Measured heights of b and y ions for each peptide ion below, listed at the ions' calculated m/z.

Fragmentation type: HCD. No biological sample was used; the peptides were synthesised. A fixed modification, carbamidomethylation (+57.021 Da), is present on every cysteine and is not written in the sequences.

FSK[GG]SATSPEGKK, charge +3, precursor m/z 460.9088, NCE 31
147.11(8) y1
235.11(8) b2
275.21(2) y2
279.67(63) y5 2+
323.18(23) y6 2+
332.23(19) y3
368.68(3) b6 2+
373.71(2) y7 2+
452.74(2) y9 2+
461.27(19) y4
558.32(100) y5
564.28(3) b4
573.81(10) y10 2+
617.33(21) y11 2+
635.31(8) b5
645.36(34) y6
736.36(8) b6
746.40(16) y7
817.44(6) y8
823.39(5) b7
904.47(11) y9

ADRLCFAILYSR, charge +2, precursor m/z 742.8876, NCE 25
175.12(12) y1
262.15(3) y2
343.17(9) b3
417.70(1) b7 2+
425.21(4) y3
474.24(2) b8 2+
530.78(3) b9 2+
538.30(6) y4
612.32(1) b10 2+
649.86(100) y10 2+
651.38(3) y5
722.42(4) y6
834.39(3) b7
869.49(8) y7
947.48(9) b8
1029.52(7) y8
1060.56(10) b9
1142.60(8) y9
1223.62(3) b10
1310.66(5) b11

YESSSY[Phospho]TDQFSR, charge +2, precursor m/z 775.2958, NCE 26
175.12(9) y1
262.15(12) y2
293.11(74) b2
380.15(26) b3
409.22(17) y3
537.28(11) y4
542.21(14) y8 2+
585.73(13) y9 2+
629.24(43) y10 2+
652.30(12) y5
693.76(6) y11 2+
753.35(31) y6
797.24(3) b6
996.38(27) y7
1083.41(39) y8
1170.45(42) y9
1257.48(100) y10

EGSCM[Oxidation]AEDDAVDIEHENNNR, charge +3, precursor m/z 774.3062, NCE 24
274.10(1) b3
289.16(1) y2
392.18(6) y6 2+
434.13(2) b4
456.70(4) y7 2+
513.24(7) y8 2+
517.25(3) y4
570.76(13) y9 2+
581.17(2) b5
620.29(7) y10 2+
646.29(6) y5
652.21(3) b6
655.81(9) y11 2+
713.32(14) y12 2+
770.83(55) y13 2+
781.25(2) b7
783.35(9) y6
835.36(70) y14 2+
870.87(100) y15 2+
912.39(14) y7
944.39(41) y16 2+
1011.30(1) b9
1024.41(7) y17 2+
1025.48(2) y8
1067.92(2) y18 2+
1140.50(5) y9
1296.44(2) b12

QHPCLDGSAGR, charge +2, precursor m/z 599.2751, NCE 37
175.12(4) y1
266.12(8) b2
303.18(1) y3
447.23(40) y5
466.72(12) y9 2+
535.25(1) y10 2+
562.26(11) y6
675.34(12) y7
835.37(14) y8
932.43(100) y9

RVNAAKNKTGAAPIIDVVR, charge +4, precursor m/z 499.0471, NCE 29
175.12(9) y1
221.13(1) b4 2+
244.65(1) y4 2+
256.65(2) b5 2+
274.19(9) y2
301.19(11) y5 2+
370.22(5) b3
371.22(2) b11 3+
373.26(29) y3
377.72(2) b7 2+
394.89(10) b12 3+
406.26(43) y7 2+
427.25(100) b13 3+
441.26(16) b4
441.77(5) y8 2+
464.94(13) b14 3+
477.29(2) y9 2+
488.28(93) y4
492.29(2) b9 2+
502.64(2) b15 3+
512.29(9) b5
520.80(1) b10 2+
540.98(3) b16 3+
556.33(8) y11 2+
591.84(76) b12 2+
601.37(79) y5
640.37(9) b13 2+
696.91(54) b14 2+
714.45(13) y6
753.45(1) b15 2+
754.43(1) b7
810.96(2) b16 2+
811.50(11) y7
882.54(1) y8

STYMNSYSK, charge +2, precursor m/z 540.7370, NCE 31
147.11(26) y1
189.09(36) b2
234.14(13) y2
352.15(10) b3
397.21(9) y3
446.70(11) y7 2+
484.24(16) y4
598.28(53) y5
729.32(74) y6
892.39(100) y7
993.43(2) y8

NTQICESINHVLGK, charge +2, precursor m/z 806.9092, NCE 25
147.11(4) y1
204.13(29) y2
216.10(13) b2
317.22(28) y3
344.16(40) b3
416.29(13) y4
457.24(31) b4
553.35(9) y5
578.79(5) y10 2+
599.27(2) b10 2+
617.27(4) b5
635.33(6) y11 2+
667.39(18) y6
699.36(40) y12 2+
705.35(1) b12 2+
746.31(5) b6
749.89(24) y13 2+
833.35(1) b7
867.50(25) y8
996.55(24) y9
1156.58(100) y10
1197.53(10) b10
1269.66(54) y11
1296.60(19) b11
1397.72(11) y12
1409.68(26) b12
1466.71(4) b13

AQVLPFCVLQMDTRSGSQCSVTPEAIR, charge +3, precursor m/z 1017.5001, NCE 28
175.12(3) y1
200.10(49) b2
299.17(69) b3
359.24(3) y3
412.26(8) b4
585.34(3) y5
686.38(3) y6
824.91(12) y15 2+
872.48(1) y8
882.42(3) y16 2+
947.94(7) y17 2+
1011.97(8) y18 2+
1032.51(1) y9
1068.51(10) y19 2+
1118.05(6) y20 2+
1198.06(8) y21 2+
1271.60(6) y22 2+
1320.12(100) y23 2+
1376.66(14) y24 2+
1426.20(10) y25 2+

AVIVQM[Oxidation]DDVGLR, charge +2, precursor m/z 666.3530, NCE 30
171.11(67) b2
175.12(11) y1
284.20(100) b3
288.20(4) y2
345.22(33) y3
383.27(17) b4
444.29(23) y4
475.22(47) y8 2+
524.76(33) y9 2+
559.32(15) y5
581.30(21) y10 2+
674.35(34) y6
821.38(69) y7
949.44(98) y8
1048.51(87) y9
1161.59(32) y10